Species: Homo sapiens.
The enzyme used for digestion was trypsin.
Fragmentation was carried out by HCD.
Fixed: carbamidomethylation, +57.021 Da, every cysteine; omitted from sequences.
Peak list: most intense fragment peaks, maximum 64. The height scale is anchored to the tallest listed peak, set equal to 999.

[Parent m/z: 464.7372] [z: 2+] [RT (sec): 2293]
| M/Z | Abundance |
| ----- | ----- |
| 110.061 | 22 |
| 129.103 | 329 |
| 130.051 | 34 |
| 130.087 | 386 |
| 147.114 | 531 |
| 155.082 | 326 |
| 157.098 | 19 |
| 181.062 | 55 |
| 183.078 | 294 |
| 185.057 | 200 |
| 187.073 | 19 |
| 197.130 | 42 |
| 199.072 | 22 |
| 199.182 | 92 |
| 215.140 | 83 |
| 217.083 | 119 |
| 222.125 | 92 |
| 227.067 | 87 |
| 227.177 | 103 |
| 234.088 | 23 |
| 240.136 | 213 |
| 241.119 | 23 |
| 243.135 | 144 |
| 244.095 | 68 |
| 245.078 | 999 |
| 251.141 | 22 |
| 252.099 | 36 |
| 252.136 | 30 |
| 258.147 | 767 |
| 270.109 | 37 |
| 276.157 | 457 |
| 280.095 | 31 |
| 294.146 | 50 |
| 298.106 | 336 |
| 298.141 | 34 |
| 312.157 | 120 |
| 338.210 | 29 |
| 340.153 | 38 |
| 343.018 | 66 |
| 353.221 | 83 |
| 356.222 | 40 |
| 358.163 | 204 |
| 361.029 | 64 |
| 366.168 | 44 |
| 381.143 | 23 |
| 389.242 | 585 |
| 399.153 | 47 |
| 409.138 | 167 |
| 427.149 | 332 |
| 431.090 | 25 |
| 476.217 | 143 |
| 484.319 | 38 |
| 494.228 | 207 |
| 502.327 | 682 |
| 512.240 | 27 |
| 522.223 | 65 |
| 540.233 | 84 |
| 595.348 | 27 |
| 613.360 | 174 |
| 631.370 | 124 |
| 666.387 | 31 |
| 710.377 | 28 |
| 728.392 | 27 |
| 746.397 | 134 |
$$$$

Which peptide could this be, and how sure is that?
(-17.03)-QADELLEK
Assignment confidence: 99%
Competing matches: -

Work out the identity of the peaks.
y(1)-H2O: 129.103
y(1)-NH3: 130.087
y(1): 147.114
a(2): 155.082
b(2): 183.078
internal AD: 187.073
internal LL-CO: 199.182
internal EL-CO: 215.140
internal DE-CO: 217.083
internal DE-H2O: 227.067
internal LL: 227.177
internal EL: 243.135
internal DE: 245.078
y(2)-H2O: 258.147
a(3): 270.109
y(2): 276.157
b(3)-H2O: 280.095
b(3): 298.106
internal ELL-H2O: 338.210
internal DEL-H2O: 340.153
internal ELL: 356.222
internal DEL: 358.163
y(3): 389.242
a(4): 399.153
b(4)-H2O: 409.138
b(4): 427.149
y(4)-H2O: 484.319
y(4): 502.327
a(5): 512.240
b(5)-H2O: 522.223
b(5): 540.233
y(5)-H2O: 613.360
y(5): 631.370
y(6)-H2O: 728.392
y(6): 746.397